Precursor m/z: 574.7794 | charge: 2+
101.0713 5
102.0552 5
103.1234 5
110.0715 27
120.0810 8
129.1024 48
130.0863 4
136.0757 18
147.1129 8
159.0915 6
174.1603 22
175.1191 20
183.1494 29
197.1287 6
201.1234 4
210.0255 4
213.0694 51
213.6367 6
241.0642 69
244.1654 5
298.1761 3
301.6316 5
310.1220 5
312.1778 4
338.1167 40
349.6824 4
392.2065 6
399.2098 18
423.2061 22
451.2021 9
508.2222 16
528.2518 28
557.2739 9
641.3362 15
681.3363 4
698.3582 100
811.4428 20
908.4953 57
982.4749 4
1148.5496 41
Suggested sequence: C(pyrocam)PPIGLESHR 0.75
Precursor neutral mass: 1147.544 Da
Explained peaks: {"immonium E": 102.0552, "immonium H": 110.0715, "y1": 175.1191, "a2": 213.0694, "b2": 241.0642, "a3": 310.1220, "y2": 312.1778, "b3": 338.1167, "y6++": 349.6824, "y3": 399.2098, "a4": 423.2061, "b4": 451.2021, "b5": 508.2222, "y4": 528.2518, "y5": 641.3362, "y6-NH3": 681.3363, "y6": 698.3582, "y7": 811.4428, "y8": 908.4953, "p": 1148.5496}

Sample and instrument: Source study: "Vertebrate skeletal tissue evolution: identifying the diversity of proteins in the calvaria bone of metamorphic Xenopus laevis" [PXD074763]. Species: Xenopus laevis. Recorded for this sample: material: calvaria bone (frontoparietal); time: stage NF60 (metamorphic tadpole). The peptides result from digestion with trypsin. Instrument = Q Exactive HF-X. The peak lists were processed by MaxQuant, which moves fragments of known charge to their 1+ m/z.